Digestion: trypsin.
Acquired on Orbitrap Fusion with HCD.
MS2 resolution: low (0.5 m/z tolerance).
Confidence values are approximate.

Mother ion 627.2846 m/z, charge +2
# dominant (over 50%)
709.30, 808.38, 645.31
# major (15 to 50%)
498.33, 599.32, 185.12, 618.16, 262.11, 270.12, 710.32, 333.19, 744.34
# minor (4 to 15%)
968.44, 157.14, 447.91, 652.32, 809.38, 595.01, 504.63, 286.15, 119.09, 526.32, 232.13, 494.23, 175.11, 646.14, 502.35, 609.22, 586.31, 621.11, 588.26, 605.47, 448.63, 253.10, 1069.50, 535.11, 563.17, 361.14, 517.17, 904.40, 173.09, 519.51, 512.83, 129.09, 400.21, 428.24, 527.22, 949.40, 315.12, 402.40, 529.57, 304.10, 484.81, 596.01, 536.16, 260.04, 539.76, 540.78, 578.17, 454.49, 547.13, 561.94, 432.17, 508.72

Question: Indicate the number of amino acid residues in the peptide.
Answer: The peptide is 12 residues long.

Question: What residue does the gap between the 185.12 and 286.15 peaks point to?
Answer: The interval measures 101.03 and matches threonine (T), residue mass 101.05.

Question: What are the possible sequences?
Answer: IATC[+57.0215]VGGM[+15.9949]DASR [confident, 99%]

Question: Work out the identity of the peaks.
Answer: 157.14 a2+ or y1-H2O+ | 175.11 y1+ | 185.12 b2+ | 262.11 y2+ | 286.15 b3+ | 315.12 y3-H2O+ | 333.19 y3+ | 428.24 b4-H2O+ | 484.81 y9++ | 578.17 y5-NH3+ | 618.16 parent-H2O++ | 652.32 y6+ | 709.30 y7+ | 710.32 y7+ isotope | 808.38 y8+ | 809.38 y8+ isotope | 968.44 y9+ | 1069.50 y10+

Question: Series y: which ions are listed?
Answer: y1, y2, y3, y6, y7, y8, y9 and y10.